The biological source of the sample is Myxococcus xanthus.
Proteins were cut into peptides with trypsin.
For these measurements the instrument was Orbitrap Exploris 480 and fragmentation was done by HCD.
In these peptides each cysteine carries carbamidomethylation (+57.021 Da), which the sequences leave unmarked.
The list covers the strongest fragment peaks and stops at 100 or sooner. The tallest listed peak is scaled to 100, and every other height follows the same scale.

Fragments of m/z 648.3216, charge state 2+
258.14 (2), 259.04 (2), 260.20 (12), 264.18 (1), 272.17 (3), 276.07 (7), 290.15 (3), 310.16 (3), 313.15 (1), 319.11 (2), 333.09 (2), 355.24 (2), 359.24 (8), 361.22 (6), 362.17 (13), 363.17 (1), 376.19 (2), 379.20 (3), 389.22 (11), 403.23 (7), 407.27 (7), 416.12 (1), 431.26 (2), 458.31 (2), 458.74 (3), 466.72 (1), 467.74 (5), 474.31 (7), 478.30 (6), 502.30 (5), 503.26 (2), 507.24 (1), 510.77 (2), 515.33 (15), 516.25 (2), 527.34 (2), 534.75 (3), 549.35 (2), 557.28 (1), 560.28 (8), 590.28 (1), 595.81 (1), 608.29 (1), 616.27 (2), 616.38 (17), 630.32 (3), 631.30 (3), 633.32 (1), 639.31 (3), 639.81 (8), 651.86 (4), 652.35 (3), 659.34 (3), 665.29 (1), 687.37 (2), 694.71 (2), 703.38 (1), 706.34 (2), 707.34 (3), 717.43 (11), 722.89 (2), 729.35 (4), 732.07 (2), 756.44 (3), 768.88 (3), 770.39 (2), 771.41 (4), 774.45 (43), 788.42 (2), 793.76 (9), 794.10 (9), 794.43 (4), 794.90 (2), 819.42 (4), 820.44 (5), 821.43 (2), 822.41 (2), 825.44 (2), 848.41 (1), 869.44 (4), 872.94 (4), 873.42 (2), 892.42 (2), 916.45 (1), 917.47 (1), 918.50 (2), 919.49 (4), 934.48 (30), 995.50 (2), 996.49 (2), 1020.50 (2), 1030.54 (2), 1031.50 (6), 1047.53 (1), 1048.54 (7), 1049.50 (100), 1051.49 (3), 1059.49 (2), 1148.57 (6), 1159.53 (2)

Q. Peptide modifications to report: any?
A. No, none.

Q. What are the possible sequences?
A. FVDCGTTGVLAR (confidence 99%)

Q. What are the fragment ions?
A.
m/z 359.24: y3
m/z 458.31: y4
m/z 515.33: y5
m/z 616.38: y6
m/z 717.43: y7
m/z 774.45: y8
m/z 934.48: y9
m/z 467.74: y9++
m/z 1049.50: y10
m/z 1148.57: y11
m/z 362.17: b3
m/z 756.44: y8-H2O
m/z 458.74: y9-H2O++
m/z 1031.50: y10-H2O
m/z 516.25: y10-H2O++
m/z 639.31: precursor-H2O++
m/z 639.81: precursor-NH3++
m/z 258.14: TGV internal
m/z 276.07: DC internal
m/z 319.11: CGT internal
m/z 333.09: DCG internal